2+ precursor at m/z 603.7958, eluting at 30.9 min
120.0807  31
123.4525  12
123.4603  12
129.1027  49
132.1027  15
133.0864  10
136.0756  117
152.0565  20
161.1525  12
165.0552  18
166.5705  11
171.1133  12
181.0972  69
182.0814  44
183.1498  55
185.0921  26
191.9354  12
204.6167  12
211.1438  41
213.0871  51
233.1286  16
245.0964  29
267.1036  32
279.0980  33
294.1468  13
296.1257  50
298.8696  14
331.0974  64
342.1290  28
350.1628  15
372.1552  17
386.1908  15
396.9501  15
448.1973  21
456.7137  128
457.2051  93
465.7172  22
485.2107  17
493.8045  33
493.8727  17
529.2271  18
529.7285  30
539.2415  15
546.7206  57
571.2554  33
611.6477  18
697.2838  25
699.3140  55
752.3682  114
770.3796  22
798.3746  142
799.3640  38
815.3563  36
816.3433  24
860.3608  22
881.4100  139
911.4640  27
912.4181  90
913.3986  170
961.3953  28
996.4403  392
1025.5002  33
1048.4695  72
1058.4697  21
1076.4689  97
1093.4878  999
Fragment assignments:
136.0756	imm(Y)
182.0814	y1
183.1498	a2
185.0921	int(PD-28)
211.1438	b2
213.0871	int(PD)
279.0980	y2-17
296.1257	y2
342.1290	int(PDE)
752.3682	y6
881.4100	y7
911.4640	b8
996.4403	y8
1025.5002	b9
1076.4689	y9-17
1093.4878	y9
Matches:
  IPDESRNVNY: 99%
Modifications: none | Chemical formula: C51H79N15O19 | Calculated mass: 1205.5677 Da | Precursor mass error: +7.8 ppm | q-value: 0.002 | Observed mass: 1205.577 Da | Order not shown by the fragments: S5-V8

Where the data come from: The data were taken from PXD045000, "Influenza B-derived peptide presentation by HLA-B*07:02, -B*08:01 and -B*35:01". Origin (species): Homo sapiens. Cryomilled cell lysis, HLA-I immunoaffinity purification with W6/32, acid elution, RP-HPLC fractionation pooled into 9 pools, iRT peptides spiked; DDA LC-MS/MS on Q Exactive Plus. Experimental condition: strain: C1R.B*35:01; material: B-lymphoblastoid cells; genotype: transfected with HLA-B*35:01; treatment: uninfected; extract: HLA class I peptides immunopurified with W6/32 antibody; fraction: pool 9. The peptides were not produced by a protease digestion step.